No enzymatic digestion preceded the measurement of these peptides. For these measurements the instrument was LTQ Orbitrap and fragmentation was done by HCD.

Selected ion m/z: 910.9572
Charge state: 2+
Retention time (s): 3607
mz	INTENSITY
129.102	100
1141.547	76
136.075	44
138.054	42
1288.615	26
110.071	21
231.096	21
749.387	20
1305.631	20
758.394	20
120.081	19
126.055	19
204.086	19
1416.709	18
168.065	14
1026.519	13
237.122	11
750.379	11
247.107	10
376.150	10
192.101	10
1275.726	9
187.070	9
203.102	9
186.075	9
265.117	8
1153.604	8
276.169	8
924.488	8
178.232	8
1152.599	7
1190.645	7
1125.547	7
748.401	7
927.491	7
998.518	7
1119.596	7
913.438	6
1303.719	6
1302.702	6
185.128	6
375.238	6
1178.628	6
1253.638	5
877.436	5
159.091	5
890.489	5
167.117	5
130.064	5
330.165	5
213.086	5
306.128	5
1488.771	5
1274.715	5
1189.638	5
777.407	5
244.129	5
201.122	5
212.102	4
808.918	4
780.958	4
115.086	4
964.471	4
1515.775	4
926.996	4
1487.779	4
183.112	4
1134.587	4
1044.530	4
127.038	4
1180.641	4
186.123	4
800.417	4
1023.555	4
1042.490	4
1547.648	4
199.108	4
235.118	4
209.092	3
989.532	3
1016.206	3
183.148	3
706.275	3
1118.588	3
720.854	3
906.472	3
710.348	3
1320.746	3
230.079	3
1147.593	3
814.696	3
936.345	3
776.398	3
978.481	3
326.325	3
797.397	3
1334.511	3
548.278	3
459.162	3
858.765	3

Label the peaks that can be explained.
[(120.081, "imm F"), (136.075, "imm Y"), (187.070, "y2-H2O"), (237.122, "a2"), (247.107, "b2-H2O"), (265.117, "b2"), (306.128, "y3"), (330.165, "int TEV"), (375.238, "int FKV"), (376.150, "b3-H2O"), (548.278, "int RYLD"), (749.387, "b12-H2O^2"), (750.379, "b6"), (758.394, "b12^2"), (808.918, "b13^2"), (913.438, "b7"), (1026.519, "b8"), (1141.547, "b9"), (1288.615, "b10"), (1416.709, "b11"), (1487.779, "a12"), (1488.771, "a12 13C"), (1515.775, "b12")]

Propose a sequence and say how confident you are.
YTEVTRYLDFKVTEG
Confidence: 99%

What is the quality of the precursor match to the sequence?
That is an error of +0.3 ppm, since the calculated m/z is 910.9569.

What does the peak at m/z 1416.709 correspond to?
The signal at m/z 1416.709 is annotated b11: the first 11 residues (YTEVTRYLDFK), charge 1+.

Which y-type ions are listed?
y3.